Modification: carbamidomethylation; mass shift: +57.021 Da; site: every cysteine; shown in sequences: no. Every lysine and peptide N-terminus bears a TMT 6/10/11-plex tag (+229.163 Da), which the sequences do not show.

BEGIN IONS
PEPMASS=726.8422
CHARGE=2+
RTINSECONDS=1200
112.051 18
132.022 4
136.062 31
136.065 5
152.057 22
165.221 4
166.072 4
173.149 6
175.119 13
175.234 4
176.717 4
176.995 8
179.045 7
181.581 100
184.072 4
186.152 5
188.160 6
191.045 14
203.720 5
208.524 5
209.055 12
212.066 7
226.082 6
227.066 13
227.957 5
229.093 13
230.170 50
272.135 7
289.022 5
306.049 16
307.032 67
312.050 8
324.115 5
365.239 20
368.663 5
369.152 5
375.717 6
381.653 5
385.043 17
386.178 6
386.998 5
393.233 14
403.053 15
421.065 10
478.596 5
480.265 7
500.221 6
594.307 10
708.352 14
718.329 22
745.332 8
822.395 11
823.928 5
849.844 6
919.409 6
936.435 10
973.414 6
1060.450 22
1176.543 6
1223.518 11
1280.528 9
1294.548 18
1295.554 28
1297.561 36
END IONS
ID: YSNNNNNNNR (near certain)
Modifications: only the fixed ones; Calculated monoisotopic mass: 1451.6705 Da; Error: -0.4 ppm; Intensity explained: 28%; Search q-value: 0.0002; From protein: ABC1 family, putative (PF3D7_0810200, Q8IAT7); Position in protein: 515-524; Order not fixed by the main ion series: none
Peak labels:
175.119	y1
745.332	y6
973.414	y8
1060.450	y9
393.233	b1
480.265	b2
594.307	b3
708.352	b4
822.395	b5
936.435	b6
272.135	y2-NH3
386.178	y3-NH3
500.221	y4-NH3
919.409	b6-NH3
365.239	a1
718.329	precursor-NH3 2+
230.170	intact tag

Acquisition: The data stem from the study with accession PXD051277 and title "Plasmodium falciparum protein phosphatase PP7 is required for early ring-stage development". In terms of species, the sample is from Plasmodium falciparum 3D7. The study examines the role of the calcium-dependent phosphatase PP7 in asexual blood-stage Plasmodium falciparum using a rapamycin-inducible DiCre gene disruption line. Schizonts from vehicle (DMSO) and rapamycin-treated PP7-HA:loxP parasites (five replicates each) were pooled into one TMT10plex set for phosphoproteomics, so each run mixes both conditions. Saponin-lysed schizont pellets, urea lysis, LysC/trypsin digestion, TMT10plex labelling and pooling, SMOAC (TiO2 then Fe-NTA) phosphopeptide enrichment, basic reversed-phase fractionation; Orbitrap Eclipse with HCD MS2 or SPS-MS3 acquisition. Sample conditions: strain: 3D7 DiCre PP7-HA:loxP; material: schizonts (saponin-lysed parasite pellet); medium: RPMI 1640 with Albumax II in human erythrocytes; extract: SMOAC phosphopeptide enrichment, basic reversed-phase fractionation; tmt channels: vehicle (DMSO) vs rapamycin-induced PP7 disruption, 5 each; fraction: fraction 4. Proteins were digested with trypsin. Setup: Orbitrap Eclipse, HCD.